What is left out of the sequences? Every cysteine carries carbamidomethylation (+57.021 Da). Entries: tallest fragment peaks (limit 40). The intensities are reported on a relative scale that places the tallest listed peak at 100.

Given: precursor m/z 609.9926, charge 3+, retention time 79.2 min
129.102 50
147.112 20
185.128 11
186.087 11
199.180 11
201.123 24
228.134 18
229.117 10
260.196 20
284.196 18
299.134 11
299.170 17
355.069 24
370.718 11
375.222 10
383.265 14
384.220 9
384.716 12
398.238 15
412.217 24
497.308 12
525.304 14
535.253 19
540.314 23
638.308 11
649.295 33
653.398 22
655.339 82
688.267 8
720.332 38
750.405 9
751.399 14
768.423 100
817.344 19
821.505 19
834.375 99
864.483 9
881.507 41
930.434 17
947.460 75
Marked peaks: y1-H2O+ (129.102) | y1+ (147.112) | NA internal (186.087) | a2+ (201.123) | NL internal (228.134) | b2+ (229.117) | y2+ (260.196) | PSN internal (299.134) | LNA internal (299.170) | y3+ (375.222) | b7++ (384.716) | PSNL internal (412.217) | PSNLL internal (525.304) | y4+ (535.253) | b6-NH3+ (638.308) | y5+ (649.295) | b6+ (655.339) | y6+ (720.332) | b7-H2O+ (750.405) | b7-NH3+ (751.399) | b7+ (768.423) | y7-NH3+ (817.344) | y7+ (834.375) | b8-NH3+ (864.483) | b8+ (881.507) | y8-NH3+ (930.434) | y8+ (947.460)
What it could be:
1. DLKPSNLLLNANCDLK | 0.99
Mods: only the fixed ones
Theoretical neutral mass: 1826.9560 Da
Precursor mass error: -0.0 ppm
Share of listed intensity explained: 80%
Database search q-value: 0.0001
Source protein: Mitogen-activated protein kinase (AXG93_4773s1190, A0A176WLN0)
Location: 167-182
Taxon: Marchantia polymorpha
Neutral mass: 1826.956 Da
Order not shown by the fragments: D1-L2, K3-N6

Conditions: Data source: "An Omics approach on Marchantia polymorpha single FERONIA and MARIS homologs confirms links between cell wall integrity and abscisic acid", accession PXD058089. Biological source: Marchantia polymorpha. Recorded for this sample: run type: fraction series; material: thallus with rhizoids; pooled conditions: Tak-1, Tak-2, Mpfer-1, Mpmri-1; extract: strong cation exchange fractionation; fraction: SCX fraction 5. The peptides result from digestion with trypsin. Instrument = Q Exactive Plus; fragmentation = HCD.